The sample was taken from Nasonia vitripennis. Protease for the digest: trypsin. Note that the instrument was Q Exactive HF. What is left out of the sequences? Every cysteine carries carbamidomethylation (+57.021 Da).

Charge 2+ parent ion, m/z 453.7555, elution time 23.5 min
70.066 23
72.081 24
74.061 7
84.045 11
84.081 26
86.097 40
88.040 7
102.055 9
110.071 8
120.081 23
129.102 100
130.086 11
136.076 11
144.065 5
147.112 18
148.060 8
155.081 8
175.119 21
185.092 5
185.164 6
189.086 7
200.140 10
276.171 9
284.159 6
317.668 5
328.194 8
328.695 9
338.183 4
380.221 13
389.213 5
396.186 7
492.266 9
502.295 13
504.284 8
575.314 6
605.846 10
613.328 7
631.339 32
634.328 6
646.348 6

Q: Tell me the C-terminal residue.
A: Arginine, i.e. R.

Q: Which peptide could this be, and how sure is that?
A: FKELVDR 90% / KFEQLNK 5%
More than one peptide fits the precursor and some of the fragments.

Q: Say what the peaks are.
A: y1 175.12, y3 389.21, y4 502.30, y5 631.34, y6^2 380.22, b2 276.17, y5-H2O 613.33, immonium V 72.08, immonium E-H2O 84.05, immonium K-NH3 84.08, immonium L/I 86.10, immonium D 88.04, immonium E 102.06, immonium F 120.08

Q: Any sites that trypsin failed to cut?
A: It contains 1, located after K2.

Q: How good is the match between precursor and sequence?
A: By calculation the m/z is 453.7558, which means an error of -0.7 ppm.

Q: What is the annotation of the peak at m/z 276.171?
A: m/z 276.171 represents b2, namely the first 2 residues (FK), charge 1+.